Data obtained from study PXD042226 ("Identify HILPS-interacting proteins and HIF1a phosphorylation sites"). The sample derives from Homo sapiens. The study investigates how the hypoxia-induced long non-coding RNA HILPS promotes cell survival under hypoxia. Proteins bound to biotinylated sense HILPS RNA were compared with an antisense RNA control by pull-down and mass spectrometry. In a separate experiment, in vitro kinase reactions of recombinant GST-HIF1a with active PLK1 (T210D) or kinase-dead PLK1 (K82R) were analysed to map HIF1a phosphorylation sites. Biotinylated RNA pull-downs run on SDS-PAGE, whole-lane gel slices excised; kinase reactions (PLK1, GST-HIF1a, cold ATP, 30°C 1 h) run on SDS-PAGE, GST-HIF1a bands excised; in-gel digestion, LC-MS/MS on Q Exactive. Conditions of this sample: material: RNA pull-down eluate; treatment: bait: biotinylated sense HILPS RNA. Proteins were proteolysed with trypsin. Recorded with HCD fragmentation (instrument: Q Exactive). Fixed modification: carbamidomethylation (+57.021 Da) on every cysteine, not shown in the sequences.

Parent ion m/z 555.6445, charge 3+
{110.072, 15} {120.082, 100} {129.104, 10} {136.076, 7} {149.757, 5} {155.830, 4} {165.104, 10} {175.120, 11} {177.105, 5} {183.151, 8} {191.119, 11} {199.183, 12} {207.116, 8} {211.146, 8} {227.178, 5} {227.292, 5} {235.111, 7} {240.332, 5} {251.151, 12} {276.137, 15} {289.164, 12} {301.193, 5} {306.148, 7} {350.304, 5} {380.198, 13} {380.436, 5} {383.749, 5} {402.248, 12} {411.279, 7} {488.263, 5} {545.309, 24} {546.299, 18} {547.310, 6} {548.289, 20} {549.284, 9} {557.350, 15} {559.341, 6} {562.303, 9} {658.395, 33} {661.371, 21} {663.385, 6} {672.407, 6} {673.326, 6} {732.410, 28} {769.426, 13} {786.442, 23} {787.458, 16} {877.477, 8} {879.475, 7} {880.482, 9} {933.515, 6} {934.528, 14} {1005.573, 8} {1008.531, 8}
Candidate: HLEPALAFQLE(+14.02)LNR
P(correct): 90%
Not ruled out: none close
Modifications: methylation on E11
Precursor error: +4.2 ppm
Intensity explained: 56%
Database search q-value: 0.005
Precursor neutral mass: 1663.912 Da
Residues whose order the peaks leave open: H1-L2, P4-A5
Peak labels:
- 110.072: H immonium
- 120.082: F immonium
- 175.120: y_1
- 251.151: b_2
- 276.137: FQ internal
- 289.164: y_2
- 380.198: b_3
- 402.248: y_3
- 545.309: y_4
- 548.289: b_5
- 658.395: y_5
- 661.371: b_6
- 732.410: b_7
- 769.426: y_6-17
- 786.442: y_6
- 879.475: b_8
- 933.515: y_7